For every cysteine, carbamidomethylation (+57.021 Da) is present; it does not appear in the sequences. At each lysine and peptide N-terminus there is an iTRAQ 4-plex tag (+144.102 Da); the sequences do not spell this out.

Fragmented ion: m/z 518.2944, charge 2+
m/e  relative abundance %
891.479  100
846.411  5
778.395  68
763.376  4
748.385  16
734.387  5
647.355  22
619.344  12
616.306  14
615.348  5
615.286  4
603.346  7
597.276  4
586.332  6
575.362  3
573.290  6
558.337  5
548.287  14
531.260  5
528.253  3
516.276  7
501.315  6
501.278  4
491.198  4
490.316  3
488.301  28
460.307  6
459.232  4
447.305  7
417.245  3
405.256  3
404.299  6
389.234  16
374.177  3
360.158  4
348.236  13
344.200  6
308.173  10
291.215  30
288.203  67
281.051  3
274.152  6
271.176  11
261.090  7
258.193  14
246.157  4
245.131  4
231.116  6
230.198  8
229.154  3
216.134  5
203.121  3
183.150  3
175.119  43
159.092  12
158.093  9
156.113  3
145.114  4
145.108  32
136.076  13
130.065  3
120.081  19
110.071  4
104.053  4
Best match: LMVMEIR, confident, 99%
Mods: only the fixed ones; Elemental formula: C42[13C]3H82N11[15N]O11S2; Theoretical neutral mass: 1034.5738 Da; Matched intensity: 53%; Bond coverage: 6 of 6; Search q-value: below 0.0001; Protein match: Proteasome activator complex subunit 1 (Psme1, P97371); Protein positions: 214-220; Taxon: Mus musculus; Neutral mass: 1034.574 Da; Stretches of unproven order: none
Matched peaks: [(778.395, "y(6)"), (288.203, "y(2)"), (175.119, "y(1)"), (145.108, "cleaved tag"), (488.301, "b(3)"), (647.355, "y(5)"), (389.234, "b(2)"), (748.385, "b(5)"), (258.193, "b(1)"), (548.287, "y(4)"), (619.344, "b(4)"), (271.176, "y(2)-NH3"), (158.093, "y(1)-NH3"), (230.198, "a(1)"), (261.090, "ME internal"), (460.307, "a(3)"), (231.116, "MV internal"), (531.260, "y(4)-NH3"), (104.053, "M immonium"), (491.198, "MVME internal"), (360.158, "VME internal"), (203.121, "MV-CO internal"), (374.177, "MEI internal"), (417.245, "y(3)")]

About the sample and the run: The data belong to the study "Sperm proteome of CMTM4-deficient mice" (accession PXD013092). The sample was taken from Mus musculus. Sample details: material: sperm; itraq mix: Cmtm4 knockout and wild type. The sample was digested using trypsin. Spectra from Q Exactive.